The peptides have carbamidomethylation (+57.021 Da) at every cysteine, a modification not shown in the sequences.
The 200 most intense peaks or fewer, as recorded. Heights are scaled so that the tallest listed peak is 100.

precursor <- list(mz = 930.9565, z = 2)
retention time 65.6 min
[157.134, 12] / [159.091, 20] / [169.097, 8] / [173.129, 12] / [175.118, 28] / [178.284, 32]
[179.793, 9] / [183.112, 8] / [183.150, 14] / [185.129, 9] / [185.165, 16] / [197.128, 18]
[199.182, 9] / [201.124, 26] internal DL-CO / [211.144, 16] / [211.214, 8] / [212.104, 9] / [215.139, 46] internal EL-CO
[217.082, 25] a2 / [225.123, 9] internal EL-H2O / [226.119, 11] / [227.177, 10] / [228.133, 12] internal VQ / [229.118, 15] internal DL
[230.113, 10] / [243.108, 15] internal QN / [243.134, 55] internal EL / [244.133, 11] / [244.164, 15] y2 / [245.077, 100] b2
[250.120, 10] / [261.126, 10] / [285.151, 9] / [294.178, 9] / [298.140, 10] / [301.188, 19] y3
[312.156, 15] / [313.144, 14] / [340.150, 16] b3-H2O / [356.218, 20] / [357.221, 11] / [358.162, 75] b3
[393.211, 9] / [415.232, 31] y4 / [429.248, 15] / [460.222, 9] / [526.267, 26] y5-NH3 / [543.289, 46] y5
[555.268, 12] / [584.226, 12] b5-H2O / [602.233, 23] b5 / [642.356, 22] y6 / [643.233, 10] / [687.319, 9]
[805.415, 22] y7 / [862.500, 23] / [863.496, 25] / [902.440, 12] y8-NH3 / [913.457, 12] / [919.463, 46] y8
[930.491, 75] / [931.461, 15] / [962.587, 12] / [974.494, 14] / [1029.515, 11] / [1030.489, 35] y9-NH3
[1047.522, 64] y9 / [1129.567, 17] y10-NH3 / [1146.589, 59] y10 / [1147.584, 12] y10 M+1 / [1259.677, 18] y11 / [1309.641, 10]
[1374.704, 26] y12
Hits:
  DELEDLVQNYVQNGPK (99%)
Modifications: none; Chemical formula: C80H125N21O30; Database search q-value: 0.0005; Observed mass: 1859.898 Da

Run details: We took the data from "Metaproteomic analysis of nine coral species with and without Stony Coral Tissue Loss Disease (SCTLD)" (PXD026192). Conditions of this sample: organism: Meandrina meandrites; material: coral nubbin (tissue with skeleton). Peptides were produced with trypsin as the protease. MS used: Orbitrap Fusion Lumos.